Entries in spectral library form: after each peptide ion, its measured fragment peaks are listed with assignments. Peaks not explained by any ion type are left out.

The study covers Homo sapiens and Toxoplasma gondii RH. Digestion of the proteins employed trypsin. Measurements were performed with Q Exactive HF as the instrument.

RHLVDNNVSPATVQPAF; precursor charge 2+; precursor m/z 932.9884
334.176 : 12 <y(3)>
444.224 : 6 <y(4)-H2O>
509.266 : 5 <b(9)-H2O++>
518.271 : 5 <b(9)++>
621.348 : 19 <b(5)>
643.834 : 14 <b(12)-H2O++>
693.365 : 5 <b(13)-H2O++>
849.432 : 10 <b(7)>
920.511 : 15 <a(8)>
948.505 : 27 <b(8)>
1007.540 : 10 <a(9)>
1017.520 : 29 <b(9)-H2O>
1035.534 : 74 <b(9)>
1175.622 : 8 <a(11)>
1203.625 : 21 <b(11)>
1375.750 : 50 <a(13)>
1403.741 : 34 <b(13)>
1503.805 : 72 <a(14)>
1531.801 : 100 <b(14)>
Match confidence: near certain

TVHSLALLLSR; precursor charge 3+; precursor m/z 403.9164
110.072 : 4 <Imm-H>
175.119 : 12 <y(1)>
201.123 : 3 <b(2)>
245.125 : 8 <y(2)-NH3>
262.151 : 20 <y(2)>
320.171 : 4 <b(3)-H2O>
338.183 : 18 <b(3)>
357.224 : 8 <y(3)-H2O>
358.207 : 3 <y(3)-NH3>
375.236 : 92 <y(3)>
407.205 : 12 <b(4)-H2O>
409.219 : 11 <internal-HSLA>
425.215 : 18 <b(4)>
470.306 : 4 <y(4)-H2O>
488.320 : 100 <y(4)>
510.301 : 8 <a(5)>
520.289 : 34 <b(5)-H2O>
538.300 : 21 <b(5)>
581.340 : 8 <a(6)>
591.325 : 34 <b(6)-H2O>
601.404 : 25 <y(5)>
609.336 : 78 <b(6)>
672.435 : 3 <y(6)>
704.409 : 18 <b(7)-H2O>
722.421 : 19 <b(7)>
Match confidence: near certain